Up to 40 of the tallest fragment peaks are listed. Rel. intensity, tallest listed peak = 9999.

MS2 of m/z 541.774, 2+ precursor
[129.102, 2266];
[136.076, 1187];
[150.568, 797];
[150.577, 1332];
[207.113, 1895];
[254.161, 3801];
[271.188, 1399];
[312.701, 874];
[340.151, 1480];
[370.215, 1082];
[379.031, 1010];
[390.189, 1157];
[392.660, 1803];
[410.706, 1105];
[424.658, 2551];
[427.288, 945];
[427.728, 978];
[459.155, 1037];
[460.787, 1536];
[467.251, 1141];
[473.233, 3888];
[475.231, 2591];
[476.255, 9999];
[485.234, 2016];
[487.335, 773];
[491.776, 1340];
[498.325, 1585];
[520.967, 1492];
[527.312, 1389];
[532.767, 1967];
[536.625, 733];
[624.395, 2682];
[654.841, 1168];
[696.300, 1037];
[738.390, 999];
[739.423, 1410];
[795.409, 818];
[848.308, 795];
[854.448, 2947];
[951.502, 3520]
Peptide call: MPDDHARKI
Estimated confidence: secure
Other contenders: none
PTMs: none | Chemical formula: C45H75N15O14S | Calculated mass: 1081.5339 Da | Explained intensity: 39% | Source protein: Tetratricopeptide repeat protein 17 (TTC17, Q96AE7) | Order taken from the database: A6-I9
Peak annotations: y5++ (312.701), y6++ (370.215), y7++ (427.728), b4 (459.155), y8-H2O++ (467.251), y8++ (476.255), y4 (487.335), precursor-H2O++ (532.767), y5 (624.395), y6 (739.423), y7 (854.448), y8 (951.502)

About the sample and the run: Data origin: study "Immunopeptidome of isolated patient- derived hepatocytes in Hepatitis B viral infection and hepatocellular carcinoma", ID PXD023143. Material from Homo sapiens was analysed. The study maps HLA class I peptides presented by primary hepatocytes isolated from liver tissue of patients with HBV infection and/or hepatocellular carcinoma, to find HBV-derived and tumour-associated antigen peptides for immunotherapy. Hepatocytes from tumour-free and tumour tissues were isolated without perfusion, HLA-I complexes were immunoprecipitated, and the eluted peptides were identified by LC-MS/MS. Experimental condition: extract: HLA-I bound peptides (immunoprecipitation). Prep note: protease digestion skipped. Instrument and fragmentation method: Orbitrap Fusion Lumos, HCD.